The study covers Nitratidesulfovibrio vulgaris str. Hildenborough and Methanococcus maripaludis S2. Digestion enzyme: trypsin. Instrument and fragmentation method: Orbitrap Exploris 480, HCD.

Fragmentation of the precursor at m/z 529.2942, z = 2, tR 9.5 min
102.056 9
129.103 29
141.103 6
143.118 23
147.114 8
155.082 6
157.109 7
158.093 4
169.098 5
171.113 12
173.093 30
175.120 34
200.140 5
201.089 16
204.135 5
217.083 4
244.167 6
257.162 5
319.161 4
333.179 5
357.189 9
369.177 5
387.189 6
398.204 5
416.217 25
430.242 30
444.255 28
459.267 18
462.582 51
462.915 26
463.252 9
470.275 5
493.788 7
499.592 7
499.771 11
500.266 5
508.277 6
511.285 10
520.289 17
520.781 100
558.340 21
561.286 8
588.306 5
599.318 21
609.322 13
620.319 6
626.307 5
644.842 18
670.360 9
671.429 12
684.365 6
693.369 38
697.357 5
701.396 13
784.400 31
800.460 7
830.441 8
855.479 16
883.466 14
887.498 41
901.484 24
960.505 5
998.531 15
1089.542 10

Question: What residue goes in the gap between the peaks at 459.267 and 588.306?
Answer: They sit 129.039 apart, and that matches glutamate (E) (residue mass 129.043).

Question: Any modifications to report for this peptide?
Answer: No modification to report.

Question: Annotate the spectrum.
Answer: 102.056 = E immonium, 157.109 = y(1)-H2O, 158.093 = y(1)-NH3, 175.120 = y(1), 257.162 = y(2)-NH3, 357.189 = b(3), 459.267 = y(4), 470.275 = b(4), 520.289 = precursor-H2O(2+), 520.781 = precursor-NH3(2+), 588.306 = y(5), 599.318 = b(5), 670.360 = b(6), 684.365 = y(6)-NH3, 701.396 = y(6), 784.400 = b(7), 830.441 = y(7), 883.466 = b(8), 901.484 = y(8)

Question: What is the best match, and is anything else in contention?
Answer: RAEIEANVR
Confidence: 99%
Not ruled out: none in contention
Further peaks fit a co-eluting peptide: AEPAKEEAAKVEADK, charge 3, m/z 529.28; its peaks: 147.114 = y(1), 201.089 = b(2), 333.179 = y(3), 369.177 = b(4), 561.286 = y(5), 960.505 = y(9), 1089.542 = y(10)